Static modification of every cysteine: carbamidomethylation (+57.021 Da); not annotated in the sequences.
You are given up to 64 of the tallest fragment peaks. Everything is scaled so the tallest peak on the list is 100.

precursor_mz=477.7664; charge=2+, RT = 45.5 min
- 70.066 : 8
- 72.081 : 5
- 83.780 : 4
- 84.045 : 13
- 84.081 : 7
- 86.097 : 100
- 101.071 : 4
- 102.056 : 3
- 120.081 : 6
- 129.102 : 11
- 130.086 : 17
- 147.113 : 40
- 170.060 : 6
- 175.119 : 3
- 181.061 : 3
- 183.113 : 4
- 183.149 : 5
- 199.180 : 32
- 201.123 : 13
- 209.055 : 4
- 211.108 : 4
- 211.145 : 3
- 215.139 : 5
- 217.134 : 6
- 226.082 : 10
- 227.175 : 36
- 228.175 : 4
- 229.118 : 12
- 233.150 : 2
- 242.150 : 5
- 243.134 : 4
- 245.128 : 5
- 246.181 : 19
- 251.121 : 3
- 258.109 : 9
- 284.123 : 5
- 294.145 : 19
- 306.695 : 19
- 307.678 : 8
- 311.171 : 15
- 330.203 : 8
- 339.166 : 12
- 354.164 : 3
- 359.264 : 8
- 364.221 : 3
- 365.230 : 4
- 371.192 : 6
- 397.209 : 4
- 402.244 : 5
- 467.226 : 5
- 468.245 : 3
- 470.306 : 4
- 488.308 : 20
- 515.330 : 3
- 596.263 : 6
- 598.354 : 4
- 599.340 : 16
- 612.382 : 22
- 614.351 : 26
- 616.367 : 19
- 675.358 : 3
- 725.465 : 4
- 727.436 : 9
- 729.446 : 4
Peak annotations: 72.08 [immonium V], 84.05 [a1], 84.08 [immonium K-NH3], 86.10 [immonium L/I], 101.07 [immonium Q], 102.06 [immonium E], 129.10 [y1-H2O], 130.09 [y1-NH3], 147.11 [y1], 209.06 [b2-NH3], 215.14 [int EI-CO], 226.08 [b2], 242.15 [int IQ], 243.13 [int EI], 246.18 [y2], 258.11 [int QE], 311.17 [a3], 339.17 [b3], 359.26 [y3], 365.23 [y6++], 371.19 [int IQE], 467.23 [b4], 488.31 [y4], 596.26 [b5], 598.35 [y5-H2O], 599.34 [y5-NH3], 616.37 [y5], 729.45 [y6]
Peptide candidates:
1) [-17.0265]-QNIQEIVK (confident)
Formula: C42H71N11O14
Precursor error: +0.1 ppm
Taxon: Psylliodes chrysocephalus
Observed mass: 953.518 Da
Probable second peptide in the scan: EVLPLLNR (2+), giving 175.12 [y1], 229.12 [b2], 402.24 [y3], 515.33 [y4], 612.38 [y5], 725.47 [y6]

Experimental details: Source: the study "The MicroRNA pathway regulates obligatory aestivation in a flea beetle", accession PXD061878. Species of origin: Psylliodes chrysocephalus. Conditions of this sample: material: whole body, adult females (pool of 4). Proteins were cut into peptides with trypsin. Mass spectrometer Q Exactive, fragmentation HCD.